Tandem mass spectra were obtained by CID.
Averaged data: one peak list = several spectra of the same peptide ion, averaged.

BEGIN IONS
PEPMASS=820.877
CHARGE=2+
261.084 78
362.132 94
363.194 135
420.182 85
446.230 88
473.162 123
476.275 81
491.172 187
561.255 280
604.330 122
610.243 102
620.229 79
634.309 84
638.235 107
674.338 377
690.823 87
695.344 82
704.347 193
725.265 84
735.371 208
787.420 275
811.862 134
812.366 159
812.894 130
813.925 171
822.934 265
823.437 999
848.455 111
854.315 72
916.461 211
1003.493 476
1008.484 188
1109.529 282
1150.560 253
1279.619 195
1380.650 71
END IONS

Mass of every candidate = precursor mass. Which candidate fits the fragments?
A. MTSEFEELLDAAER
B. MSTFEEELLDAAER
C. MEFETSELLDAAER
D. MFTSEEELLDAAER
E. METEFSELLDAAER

METEFSELLDAAER, listed as E.

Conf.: 99%
Fragment assignments: 261.084 -> b2; 362.132 -> b3; 446.230 -> y4; 473.162 -> b4-H2O; 491.172 -> b4; 561.255 -> y5; 610.243 -> a5; 620.229 -> b5-H2O; 638.235 -> b5; 674.338 -> y6; 690.823 -> y12++; 725.265 -> b6; 787.420 -> y7; 811.862 -> parent-H2O++; 812.366 -> parent-NH3++; 854.315 -> b7; 916.461 -> y8; 1003.493 -> y9; 1150.560 -> y10; 1279.619 -> y11; 1380.650 -> y12